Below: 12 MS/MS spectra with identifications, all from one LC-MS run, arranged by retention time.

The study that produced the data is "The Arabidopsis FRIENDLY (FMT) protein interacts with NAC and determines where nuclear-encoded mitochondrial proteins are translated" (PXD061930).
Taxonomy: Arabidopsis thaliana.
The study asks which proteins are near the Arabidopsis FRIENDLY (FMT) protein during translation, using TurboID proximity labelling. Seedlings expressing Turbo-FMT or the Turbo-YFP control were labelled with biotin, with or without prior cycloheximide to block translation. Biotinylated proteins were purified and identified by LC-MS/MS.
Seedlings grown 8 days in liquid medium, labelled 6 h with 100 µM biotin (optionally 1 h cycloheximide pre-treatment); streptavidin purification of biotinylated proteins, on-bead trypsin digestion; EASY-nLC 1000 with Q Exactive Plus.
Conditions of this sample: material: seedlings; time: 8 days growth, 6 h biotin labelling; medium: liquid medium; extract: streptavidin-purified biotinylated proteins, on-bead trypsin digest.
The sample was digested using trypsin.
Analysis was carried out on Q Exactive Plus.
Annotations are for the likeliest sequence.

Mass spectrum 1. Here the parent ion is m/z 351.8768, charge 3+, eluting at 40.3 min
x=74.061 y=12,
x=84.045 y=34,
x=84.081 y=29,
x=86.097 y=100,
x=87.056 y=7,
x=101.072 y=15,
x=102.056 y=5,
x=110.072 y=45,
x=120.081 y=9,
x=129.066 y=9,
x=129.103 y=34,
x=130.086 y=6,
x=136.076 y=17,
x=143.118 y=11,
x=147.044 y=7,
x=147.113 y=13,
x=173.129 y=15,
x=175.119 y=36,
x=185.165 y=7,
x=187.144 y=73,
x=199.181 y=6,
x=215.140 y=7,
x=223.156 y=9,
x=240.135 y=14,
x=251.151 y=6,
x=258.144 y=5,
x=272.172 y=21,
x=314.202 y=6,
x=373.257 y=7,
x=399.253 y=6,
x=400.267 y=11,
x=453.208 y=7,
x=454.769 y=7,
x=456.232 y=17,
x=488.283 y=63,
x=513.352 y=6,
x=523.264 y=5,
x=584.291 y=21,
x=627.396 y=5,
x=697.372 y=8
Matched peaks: y1 = 175.119, y2 = 272.172, y3 = 400.267, y4 = 513.352, y5 = 627.396, y5²⁺ = 314.202, y7²⁺ = 399.253, y8-NH3²⁺ = 454.769, b5-H2O = 523.264, a1 = 101.072, Imm-Q-NH3 = 84.045, Imm-K-NH3 = 84.081, Imm-L/I = 86.097, Imm-N = 87.056
Interpretation: QQGLNIKPR (almost certain)
Bonds covered: 6 of 8

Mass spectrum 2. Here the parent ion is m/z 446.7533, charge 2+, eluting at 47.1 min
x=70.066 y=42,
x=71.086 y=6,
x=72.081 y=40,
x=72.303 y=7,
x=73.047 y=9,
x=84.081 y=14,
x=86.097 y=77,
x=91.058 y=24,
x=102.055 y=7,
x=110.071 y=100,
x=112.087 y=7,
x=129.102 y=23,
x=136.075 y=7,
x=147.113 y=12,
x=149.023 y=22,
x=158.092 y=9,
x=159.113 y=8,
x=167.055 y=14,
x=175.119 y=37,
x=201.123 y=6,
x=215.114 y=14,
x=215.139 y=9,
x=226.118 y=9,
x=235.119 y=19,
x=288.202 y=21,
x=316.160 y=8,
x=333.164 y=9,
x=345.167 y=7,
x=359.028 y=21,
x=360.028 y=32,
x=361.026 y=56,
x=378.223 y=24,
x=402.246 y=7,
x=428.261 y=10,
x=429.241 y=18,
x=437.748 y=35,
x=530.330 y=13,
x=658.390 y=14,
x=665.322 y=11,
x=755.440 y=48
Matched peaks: y1 = 175.119, y2 = 288.202, y4 = 530.330, y5 = 658.390, y6 = 755.440, y6²⁺ = 378.223, b2 = 235.119, y1-NH3 = 158.092, b3-H2O = 345.167, parent-H2O²⁺ = 437.748, int PQ = 226.118, Imm-P = 70.066, Imm-L/I = 86.097, Imm-E = 102.055, Imm-H = 110.071, Imm-R-NH3 = 112.087
Interpretation: HPQLELR (almost certain)
Bonds covered: 5 of 6

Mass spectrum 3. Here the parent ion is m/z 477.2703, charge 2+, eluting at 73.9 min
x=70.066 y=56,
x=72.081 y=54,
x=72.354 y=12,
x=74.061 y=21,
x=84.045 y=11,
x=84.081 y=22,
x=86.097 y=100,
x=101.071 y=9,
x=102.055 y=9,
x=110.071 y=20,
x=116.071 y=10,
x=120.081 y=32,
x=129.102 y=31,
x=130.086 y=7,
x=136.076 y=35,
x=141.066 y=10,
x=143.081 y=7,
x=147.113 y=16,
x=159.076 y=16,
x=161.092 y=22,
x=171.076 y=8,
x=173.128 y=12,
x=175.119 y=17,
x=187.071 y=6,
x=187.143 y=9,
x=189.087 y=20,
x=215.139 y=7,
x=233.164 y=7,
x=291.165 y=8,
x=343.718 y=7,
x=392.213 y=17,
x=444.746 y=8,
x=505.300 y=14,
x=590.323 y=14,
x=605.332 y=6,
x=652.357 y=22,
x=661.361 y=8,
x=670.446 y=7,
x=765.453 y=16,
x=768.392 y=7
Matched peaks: y1 = 147.113, y3 = 291.165, y4 = 392.213, y5 = 505.300, y6 = 652.357, y7 = 765.453, b2 = 189.087, y1-H2O = 129.102, y1-NH3 = 130.086, b2-H2O = 171.076, a1 = 74.061, a2 = 161.092, int TG-H2O = 141.066, int TG = 159.076, int LT-CO = 187.143, int LT = 215.139, Imm-K-NH3 = 84.081, Imm-L/I = 86.097, Imm-F = 120.081
Interpretation: TSLFLTGSK (almost certain)
Bonds covered: 6 of 8

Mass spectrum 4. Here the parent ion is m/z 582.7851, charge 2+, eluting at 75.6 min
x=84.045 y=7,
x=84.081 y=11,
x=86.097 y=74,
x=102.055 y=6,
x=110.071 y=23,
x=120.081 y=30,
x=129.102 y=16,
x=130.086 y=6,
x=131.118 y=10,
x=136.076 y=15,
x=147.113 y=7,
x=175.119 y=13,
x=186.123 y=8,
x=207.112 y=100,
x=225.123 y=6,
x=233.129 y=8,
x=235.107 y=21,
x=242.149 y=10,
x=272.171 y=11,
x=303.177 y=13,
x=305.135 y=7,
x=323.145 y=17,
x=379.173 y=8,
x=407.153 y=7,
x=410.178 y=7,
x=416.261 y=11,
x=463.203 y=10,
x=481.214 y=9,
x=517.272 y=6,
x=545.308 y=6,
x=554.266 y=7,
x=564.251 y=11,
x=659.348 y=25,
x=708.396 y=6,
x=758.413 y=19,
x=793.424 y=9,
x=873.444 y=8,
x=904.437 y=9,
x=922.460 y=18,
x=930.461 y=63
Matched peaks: y1 = 175.119, y3 = 303.177, y4 = 416.261, y5 = 545.308, y6 = 659.348, y7 = 758.413, y8 = 873.444, y9 = 930.461, b2 = 235.107, b4 = 407.153, a2 = 207.112, int IGA = 242.149, Imm-E-H2O = 84.045, Imm-L/I = 86.097, Imm-E = 102.055, Imm-F = 120.081
Interpretation: SFGDVNEIGAR (almost certain)
Bonds covered: 8 of 10

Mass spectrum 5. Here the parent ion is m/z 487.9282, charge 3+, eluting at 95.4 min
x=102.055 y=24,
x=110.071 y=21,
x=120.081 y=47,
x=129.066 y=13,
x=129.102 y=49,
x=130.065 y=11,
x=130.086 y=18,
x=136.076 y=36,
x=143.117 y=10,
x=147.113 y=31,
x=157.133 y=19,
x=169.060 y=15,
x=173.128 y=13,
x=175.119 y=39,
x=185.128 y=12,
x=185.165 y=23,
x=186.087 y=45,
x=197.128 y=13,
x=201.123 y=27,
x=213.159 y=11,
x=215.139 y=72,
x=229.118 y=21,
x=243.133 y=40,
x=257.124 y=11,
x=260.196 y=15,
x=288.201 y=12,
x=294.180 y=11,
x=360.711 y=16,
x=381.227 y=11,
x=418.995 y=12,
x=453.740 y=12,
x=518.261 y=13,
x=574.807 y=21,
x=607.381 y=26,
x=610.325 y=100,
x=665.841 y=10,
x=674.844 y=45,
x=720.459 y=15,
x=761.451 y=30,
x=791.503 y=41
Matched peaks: y1 = 175.119, y2 = 288.201, y5²⁺ = 360.711, y7²⁺ = 453.740, y8²⁺ = 518.261, y9²⁺ = 574.807, y10²⁺ = 610.325, y11²⁺ = 674.844, b2 = 243.133, y11-H2O²⁺ = 665.841, a2 = 215.139, int AL-CO = 157.133, int AL = 185.128, Imm-E = 102.055, Imm-F = 120.081
Interpretation: LEALEADREFLR (almost certain)
Bonds covered: 8 of 11

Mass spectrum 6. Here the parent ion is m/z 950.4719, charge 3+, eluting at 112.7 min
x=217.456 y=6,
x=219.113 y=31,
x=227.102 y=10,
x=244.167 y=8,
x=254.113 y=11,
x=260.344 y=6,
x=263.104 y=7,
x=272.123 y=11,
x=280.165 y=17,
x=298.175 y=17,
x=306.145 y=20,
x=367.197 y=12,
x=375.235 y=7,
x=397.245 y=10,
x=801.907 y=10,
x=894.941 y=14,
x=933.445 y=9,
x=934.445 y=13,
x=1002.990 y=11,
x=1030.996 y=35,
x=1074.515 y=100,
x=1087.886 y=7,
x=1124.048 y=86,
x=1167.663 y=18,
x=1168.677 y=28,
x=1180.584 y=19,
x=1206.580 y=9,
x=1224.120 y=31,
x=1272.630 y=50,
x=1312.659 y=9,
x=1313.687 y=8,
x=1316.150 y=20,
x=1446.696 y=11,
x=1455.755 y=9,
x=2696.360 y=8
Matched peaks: y3 = 375.235, y13 = 1446.696, y14²⁺ = 801.907, y15²⁺ = 894.941, y18²⁺ = 1030.996, y19²⁺ = 1074.515, y20²⁺ = 1124.048, y21²⁺ = 1180.584, y23²⁺ = 1272.630, y24²⁺ = 1316.150, b2 = 219.113, b3 = 306.145, int SPS-H2O = 254.113, int SPS = 272.123, int PSI-H2O = 280.165, int PSI = 298.175, int PSIV = 397.245
Interpretation: AFSPSIVSGSQWRPGSPFQSQNETVR (highly likely)
Bonds covered: 10 of 25

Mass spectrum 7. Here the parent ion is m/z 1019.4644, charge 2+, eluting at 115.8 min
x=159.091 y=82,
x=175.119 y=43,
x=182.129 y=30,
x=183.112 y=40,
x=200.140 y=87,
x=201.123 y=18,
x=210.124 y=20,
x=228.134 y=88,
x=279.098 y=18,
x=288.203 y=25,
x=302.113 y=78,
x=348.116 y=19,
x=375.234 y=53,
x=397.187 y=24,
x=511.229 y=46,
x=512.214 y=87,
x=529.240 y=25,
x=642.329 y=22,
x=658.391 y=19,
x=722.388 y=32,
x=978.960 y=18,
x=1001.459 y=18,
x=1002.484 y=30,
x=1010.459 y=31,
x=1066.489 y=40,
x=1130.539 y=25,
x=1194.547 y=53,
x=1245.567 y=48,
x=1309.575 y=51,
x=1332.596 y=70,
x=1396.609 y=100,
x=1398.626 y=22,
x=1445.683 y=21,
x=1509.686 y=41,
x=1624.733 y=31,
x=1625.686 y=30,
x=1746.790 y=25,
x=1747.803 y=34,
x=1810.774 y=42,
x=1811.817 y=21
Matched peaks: y1 = 175.119, y2 = 288.203, y3 = 375.234, y6 = 722.388, y9 = 1066.489, y10 = 1194.547, y11 = 1309.575, y12 = 1396.609, y13 = 1509.686, y14 = 1624.733, y15 = 1810.774, b2 = 228.134, b4 = 529.240, b5 = 642.329, y6-CH4SO = 658.391, y9-CH4SO = 1002.484, y10-CH4SO = 1130.539, y11-CH4SO = 1245.567, y12-CH4SO = 1332.596, y13-CH4SO = 1445.683, y15-CH4SO = 1746.790, b2-H2O = 210.124, b3-NH3 = 397.187, b4-H2O = 511.229, b4-NH3 = 512.214, a2 = 200.140, parent-H2O²⁺ = 1010.459, int LS-H2O = 183.112, int LS = 201.123, int WD = 302.113, Imm-W = 159.091, y15-CH4SO isotope = 1747.803
Interpretation: QVWDLSDQDNDSM[+15.9949]LSLR (almost certain)
Bonds covered: 11 of 16

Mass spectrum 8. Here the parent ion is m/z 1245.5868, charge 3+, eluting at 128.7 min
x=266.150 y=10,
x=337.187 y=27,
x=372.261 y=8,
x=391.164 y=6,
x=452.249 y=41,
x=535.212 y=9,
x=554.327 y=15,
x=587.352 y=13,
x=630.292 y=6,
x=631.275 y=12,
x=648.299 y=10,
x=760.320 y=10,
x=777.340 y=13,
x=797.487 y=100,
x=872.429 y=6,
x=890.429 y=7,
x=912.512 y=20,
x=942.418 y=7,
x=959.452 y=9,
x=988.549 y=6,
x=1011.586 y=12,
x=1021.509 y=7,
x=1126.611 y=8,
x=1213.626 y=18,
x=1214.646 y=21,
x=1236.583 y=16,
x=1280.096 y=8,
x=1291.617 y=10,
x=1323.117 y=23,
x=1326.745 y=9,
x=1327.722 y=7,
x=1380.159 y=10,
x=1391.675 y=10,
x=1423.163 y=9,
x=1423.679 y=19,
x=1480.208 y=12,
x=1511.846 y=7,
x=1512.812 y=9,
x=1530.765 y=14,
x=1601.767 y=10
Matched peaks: y3 = 372.261, y5 = 587.352, y7 = 797.487, y8 = 912.512, y9 = 1011.586, y10 = 1126.611, y11 = 1213.626, y12 = 1326.745, y14 = 1530.765, y28²⁺ = 1323.117, y30²⁺ = 1423.163, b6 = 648.299, b7 = 777.340, b8 = 890.429, b6-H2O = 630.292, b6-NH3 = 631.275, b7-NH3 = 760.320, b8-H2O = 872.429, b9-H2O = 959.452, int FNE = 391.164, int PINTK = 554.327
Interpretation: LESGFNELSISSGGGGGYGSGSGFGM[+15.9949]ISDVDPINTKPK (highly likely)
Bonds covered: 13 of 37

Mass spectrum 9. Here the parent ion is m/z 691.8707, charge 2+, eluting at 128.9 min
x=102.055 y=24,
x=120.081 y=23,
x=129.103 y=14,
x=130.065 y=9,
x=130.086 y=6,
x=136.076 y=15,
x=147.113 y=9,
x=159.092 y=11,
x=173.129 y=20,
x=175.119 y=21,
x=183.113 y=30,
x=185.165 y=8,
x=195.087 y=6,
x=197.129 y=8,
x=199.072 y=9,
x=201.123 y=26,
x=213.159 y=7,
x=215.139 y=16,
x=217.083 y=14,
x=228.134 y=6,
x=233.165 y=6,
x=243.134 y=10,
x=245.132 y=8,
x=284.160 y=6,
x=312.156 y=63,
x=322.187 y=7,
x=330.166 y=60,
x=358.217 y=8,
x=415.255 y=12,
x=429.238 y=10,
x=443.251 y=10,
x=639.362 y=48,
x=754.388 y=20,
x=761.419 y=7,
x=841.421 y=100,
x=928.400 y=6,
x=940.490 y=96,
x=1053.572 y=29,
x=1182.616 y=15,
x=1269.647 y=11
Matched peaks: y1 = 175.119, y2 = 322.187, y5 = 639.362, y6 = 754.388, y7 = 841.421, y8 = 940.490, y9 = 1053.572, y10 = 1182.616, y11 = 1269.647, b2 = 201.123, b3 = 330.166, b4 = 443.251, b2-H2O = 183.113, b3-H2O = 312.156, a2 = 173.129, a4 = 415.255, int IV-CO = 185.165, int SE-H2O = 199.072, int IV = 213.159, int EI-CO = 215.139, int SE = 217.083, int EI = 243.134, int SEIV = 429.238, Imm-E = 102.055, Imm-F = 120.081
Interpretation: LSEIVSDGFLFR (almost certain)
Bonds covered: 9 of 11

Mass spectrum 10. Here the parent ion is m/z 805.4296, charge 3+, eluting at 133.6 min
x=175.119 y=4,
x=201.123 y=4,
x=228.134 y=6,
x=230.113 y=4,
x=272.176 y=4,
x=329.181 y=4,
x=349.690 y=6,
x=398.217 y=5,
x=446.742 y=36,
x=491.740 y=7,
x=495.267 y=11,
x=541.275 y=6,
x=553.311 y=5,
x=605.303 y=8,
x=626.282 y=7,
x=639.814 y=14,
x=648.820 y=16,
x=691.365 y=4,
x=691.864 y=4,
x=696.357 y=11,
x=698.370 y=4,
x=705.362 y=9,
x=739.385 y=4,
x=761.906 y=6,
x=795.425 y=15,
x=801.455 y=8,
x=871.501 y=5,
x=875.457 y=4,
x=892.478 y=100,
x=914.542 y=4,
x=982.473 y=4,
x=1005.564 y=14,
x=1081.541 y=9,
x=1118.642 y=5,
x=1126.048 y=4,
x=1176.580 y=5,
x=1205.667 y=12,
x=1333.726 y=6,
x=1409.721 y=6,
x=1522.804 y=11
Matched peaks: y1 = 175.119, y5 = 698.370, y5²⁺ = 349.690, y6 = 795.425, y6²⁺ = 398.217, y7 = 892.478, y7²⁺ = 446.742, y8 = 1005.564, y9 = 1118.642, y10 = 1205.667, y11 = 1333.726, b5 = 495.267, b7 = 739.385, b9 = 982.473, b9²⁺ = 491.740, b10 = 1081.541, b10²⁺ = 541.275, b11²⁺ = 605.303, b12²⁺ = 648.820, b13 = 1409.721, b13²⁺ = 705.362, b14 = 1522.804, b14²⁺ = 761.906, y7-NH3 = 875.457, b12-H2O²⁺ = 639.814, b13-H2O²⁺ = 696.357, int SL = 201.123, int VQ = 228.134, int ASA = 230.113, int QSL = 329.181
Interpretation: KASAHPFENVQSLLPPHSWLR (almost certain)
Bonds covered: 11 of 20

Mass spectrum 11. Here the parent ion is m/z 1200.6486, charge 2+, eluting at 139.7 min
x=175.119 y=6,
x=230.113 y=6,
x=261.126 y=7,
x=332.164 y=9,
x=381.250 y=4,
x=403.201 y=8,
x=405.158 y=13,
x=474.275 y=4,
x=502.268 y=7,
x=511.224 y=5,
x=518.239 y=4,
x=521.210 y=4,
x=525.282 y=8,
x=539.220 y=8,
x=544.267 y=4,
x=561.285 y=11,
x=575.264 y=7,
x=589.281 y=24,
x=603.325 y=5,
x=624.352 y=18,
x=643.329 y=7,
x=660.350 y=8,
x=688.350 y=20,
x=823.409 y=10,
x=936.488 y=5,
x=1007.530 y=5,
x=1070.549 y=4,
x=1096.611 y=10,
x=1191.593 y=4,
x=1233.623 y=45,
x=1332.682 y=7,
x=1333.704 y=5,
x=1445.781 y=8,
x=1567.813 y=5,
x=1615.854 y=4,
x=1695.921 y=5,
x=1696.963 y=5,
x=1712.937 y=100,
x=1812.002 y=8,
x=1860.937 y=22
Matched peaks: y5 = 603.325, y7 = 823.409, y8 = 936.488, y9 = 1007.530, y11 = 1233.623, y12 = 1332.682, y13 = 1445.781, y16 = 1712.937, y17 = 1812.002, b3 = 405.158, b4 = 518.239, b5 = 589.281, b6 = 688.350, y16-NH3 = 1695.921, b5-CH4SO = 525.282, b6-CH4SO = 624.352, a5 = 561.285, a6 = 660.350, int M[+15.9949]L = 261.126, int AM[+15.9949]L = 332.164, int LAVP = 381.250, int AM[+15.9949]LA = 403.201, int YGNW = 521.210
Interpretation: WAM[+15.9949]LAVPGILVPEALGYGNWVK (almost certain)
Bonds covered: 11 of 21
Protein match: Chlorophyll a-b binding protein 6, chloroplastic (LHCA1, Q01667)
Position in protein: 93-114

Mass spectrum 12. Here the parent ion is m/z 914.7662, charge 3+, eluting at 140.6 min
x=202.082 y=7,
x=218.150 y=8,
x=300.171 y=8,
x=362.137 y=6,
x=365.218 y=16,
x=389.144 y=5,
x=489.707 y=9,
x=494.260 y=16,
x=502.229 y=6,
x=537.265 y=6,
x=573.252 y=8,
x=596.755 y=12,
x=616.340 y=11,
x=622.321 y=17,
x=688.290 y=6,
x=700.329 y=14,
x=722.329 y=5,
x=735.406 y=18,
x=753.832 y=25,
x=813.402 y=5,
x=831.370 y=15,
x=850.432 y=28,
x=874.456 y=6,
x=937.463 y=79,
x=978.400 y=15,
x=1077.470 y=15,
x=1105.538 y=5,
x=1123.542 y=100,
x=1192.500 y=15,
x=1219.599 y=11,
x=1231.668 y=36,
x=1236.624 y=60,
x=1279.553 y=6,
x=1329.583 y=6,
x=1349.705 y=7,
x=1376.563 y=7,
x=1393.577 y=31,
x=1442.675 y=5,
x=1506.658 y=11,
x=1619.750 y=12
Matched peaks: y2 = 218.150, y3 = 365.218, y4 = 494.260, y5 = 622.321, y6 = 735.406, y7 = 850.432, y8 = 937.463, y9 = 1123.542, y10 = 1236.624, y11 = 1349.705, b5 = 537.265, b6 = 700.329, b7 = 831.370, b8 = 978.400, b8²⁺ = 489.707, b9 = 1077.470, b10 = 1192.500, b10²⁺ = 596.755, b12 = 1393.577, b13 = 1506.658, b13²⁺ = 753.832, b14 = 1619.750, y9-H2O = 1105.538, y10-NH3 = 1219.599, b12-CH4SO = 1329.583, b12-NH3 = 1376.563, b12-H2O²⁺ = 688.290, int SN = 202.082, int LW = 300.171, int M[+15.9949]VD = 362.137, int WSD = 389.144, int LWSD = 502.229
Interpretation: KSFSSYMM[+15.9949]VDSNILWSDIQEFAK (highly likely)
Bonds covered: 16 of 22